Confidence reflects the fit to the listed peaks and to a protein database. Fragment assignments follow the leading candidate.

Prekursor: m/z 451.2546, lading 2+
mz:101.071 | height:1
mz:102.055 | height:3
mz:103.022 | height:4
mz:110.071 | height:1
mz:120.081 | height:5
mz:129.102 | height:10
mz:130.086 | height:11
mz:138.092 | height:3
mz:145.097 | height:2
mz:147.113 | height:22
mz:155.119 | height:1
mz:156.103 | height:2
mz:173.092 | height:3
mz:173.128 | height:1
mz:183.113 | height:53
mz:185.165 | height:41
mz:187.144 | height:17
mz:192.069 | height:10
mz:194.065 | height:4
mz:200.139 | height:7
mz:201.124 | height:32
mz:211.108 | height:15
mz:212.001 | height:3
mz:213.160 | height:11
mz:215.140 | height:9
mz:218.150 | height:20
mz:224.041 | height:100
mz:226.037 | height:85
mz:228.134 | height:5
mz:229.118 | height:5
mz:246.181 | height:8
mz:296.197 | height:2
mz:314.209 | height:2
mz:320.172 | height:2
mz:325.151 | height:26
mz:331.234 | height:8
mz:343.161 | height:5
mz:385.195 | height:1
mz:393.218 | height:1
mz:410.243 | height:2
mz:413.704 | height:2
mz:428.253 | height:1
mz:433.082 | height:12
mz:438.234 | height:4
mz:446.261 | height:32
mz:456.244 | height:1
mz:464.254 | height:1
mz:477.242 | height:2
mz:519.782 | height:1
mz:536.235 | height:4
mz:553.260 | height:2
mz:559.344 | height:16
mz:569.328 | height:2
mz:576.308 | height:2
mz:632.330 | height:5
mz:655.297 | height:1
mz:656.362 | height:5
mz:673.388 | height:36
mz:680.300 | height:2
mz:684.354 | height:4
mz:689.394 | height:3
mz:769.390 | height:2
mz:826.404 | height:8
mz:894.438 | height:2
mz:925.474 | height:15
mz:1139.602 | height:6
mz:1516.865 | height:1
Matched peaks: y1 +K 147.113, y2 +A 218.150, y3 +I 331.234, y4 +D 446.261, y5 +L 559.344, y6 +N 673.388, b2 +EV 229.118, b3 +N 343.161, b4 +L 456.244, b6 +DI 684.354, y1-18 129.102, y1-17 130.086, y2-18 200.139, y3-17 314.209, y4-18 428.253, y6-17 656.362, b2-18 211.108, b3-18 325.151, b4-18 438.234, b5-18 553.260, a1 102.055, a2 201.124
Best hit: EVNLDIAK
Est. probability: 0.99
Monoisotopic mass: 900.4916 Da
Matched intensity: 37%
Bond coverage: 6 of 7
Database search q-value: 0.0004
Source protein: N-acetylmuramoyl-L-alanine amidase LytC (lytC, Q02114)
Residues: 344-351
Precursor neutral mass: 900.495 Da

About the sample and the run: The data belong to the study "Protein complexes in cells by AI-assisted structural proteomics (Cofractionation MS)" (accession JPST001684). Derived from Bacillus subtilis subsp. subtilis str. 168. The sample: strain: 168. Proteins were proteolysed with trypsin. Note that the instrument was Q Exactive.